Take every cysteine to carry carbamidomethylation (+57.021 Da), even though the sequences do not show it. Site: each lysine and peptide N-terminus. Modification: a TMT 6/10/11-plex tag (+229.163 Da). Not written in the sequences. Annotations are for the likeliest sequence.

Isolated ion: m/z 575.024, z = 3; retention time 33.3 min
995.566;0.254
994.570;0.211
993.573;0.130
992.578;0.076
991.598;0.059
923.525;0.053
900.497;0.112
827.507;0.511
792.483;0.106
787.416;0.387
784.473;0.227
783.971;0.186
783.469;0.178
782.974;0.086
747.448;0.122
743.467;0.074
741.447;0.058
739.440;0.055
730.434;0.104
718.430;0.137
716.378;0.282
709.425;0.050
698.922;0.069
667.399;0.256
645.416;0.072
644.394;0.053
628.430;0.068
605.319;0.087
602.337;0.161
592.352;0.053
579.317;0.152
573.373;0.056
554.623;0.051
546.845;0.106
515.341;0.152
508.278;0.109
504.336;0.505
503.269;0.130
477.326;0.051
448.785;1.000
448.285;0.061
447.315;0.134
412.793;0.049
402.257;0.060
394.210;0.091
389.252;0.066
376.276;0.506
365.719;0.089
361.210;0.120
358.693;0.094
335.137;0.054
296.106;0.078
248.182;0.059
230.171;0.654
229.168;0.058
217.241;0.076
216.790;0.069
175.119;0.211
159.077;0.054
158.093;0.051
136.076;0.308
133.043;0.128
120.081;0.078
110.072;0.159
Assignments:
m/z 175.12: y1
m/z 389.25: y3
m/z 827.51: y7
m/z 698.92: y10 2+
m/z 448.79: b4 2+
m/z 546.85: b6 2+
m/z 718.43: b9 2+
m/z 158.09: y1-NH3
m/z 709.43: b9-H2O 2+
m/z 667.40: int. PKDP
m/z 230.17: whole tag
ID: PPKDPVIETIR, 0.99
Intensity explained: 31% | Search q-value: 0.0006 | Neutral mass: 1722.050 Da | Residues the ladder does not order: P2-D4, P5-V6, I7-E8

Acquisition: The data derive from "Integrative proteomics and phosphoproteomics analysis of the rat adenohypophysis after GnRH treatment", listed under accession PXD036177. organism=Rattus norvegicus. Recorded for this sample: material: adenohypophysis; multiplexed conditions: negative control and GnRH (gonadorelin) treated. The peptides result from digestion with trypsin. Setup: Q Exactive HF, HCD.